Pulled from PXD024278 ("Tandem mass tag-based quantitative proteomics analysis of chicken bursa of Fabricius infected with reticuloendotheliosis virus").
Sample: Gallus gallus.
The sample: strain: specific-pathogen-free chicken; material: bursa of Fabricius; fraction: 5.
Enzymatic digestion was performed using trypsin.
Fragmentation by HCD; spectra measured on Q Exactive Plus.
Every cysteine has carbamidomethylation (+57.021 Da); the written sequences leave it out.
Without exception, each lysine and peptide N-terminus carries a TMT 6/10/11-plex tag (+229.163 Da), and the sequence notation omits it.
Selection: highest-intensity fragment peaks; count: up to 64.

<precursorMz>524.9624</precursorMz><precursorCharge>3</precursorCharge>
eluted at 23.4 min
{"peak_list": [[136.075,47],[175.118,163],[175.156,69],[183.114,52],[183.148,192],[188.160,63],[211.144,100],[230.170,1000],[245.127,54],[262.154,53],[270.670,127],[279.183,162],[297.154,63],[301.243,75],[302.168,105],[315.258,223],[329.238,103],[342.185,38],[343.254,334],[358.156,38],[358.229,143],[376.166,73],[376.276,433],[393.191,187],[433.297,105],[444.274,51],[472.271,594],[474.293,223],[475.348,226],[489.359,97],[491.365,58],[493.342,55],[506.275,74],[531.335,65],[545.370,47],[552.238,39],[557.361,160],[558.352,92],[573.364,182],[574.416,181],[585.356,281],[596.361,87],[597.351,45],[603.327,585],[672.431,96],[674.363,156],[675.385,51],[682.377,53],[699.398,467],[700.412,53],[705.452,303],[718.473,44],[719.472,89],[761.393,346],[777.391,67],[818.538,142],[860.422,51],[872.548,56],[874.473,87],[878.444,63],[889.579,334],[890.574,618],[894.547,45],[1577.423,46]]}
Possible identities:
1. QNINLSAPIMSR (prob. 99%)
Chemical formula: C64[13C]4H118N19[15N]O20S | Monoisotopic mass: 1571.8657 Da | Error: -0.2 ppm | Explained intensity: 45% | Cleavages seen: 11 of 11 | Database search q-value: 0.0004 | Residues the ladder does not order: none
Interpreted peaks: 175.12 -> y1, 230.17 -> cleaved tag, 245.13 -> y2-NH3, 262.15 -> y2, 302.17 -> y5^2, 342.19 -> int(PIM), 358.23 -> b1, 376.17 -> y3-NH3, 393.19 -> y3, 444.27 -> a2, 472.27 -> b2, 506.28 -> y4, 557.36 -> a3, 585.36 -> b3, 603.33 -> y5, 674.36 -> y6, 682.38 -> b4-NH3, 699.40 -> b4, 761.39 -> y7, 874.47 -> y8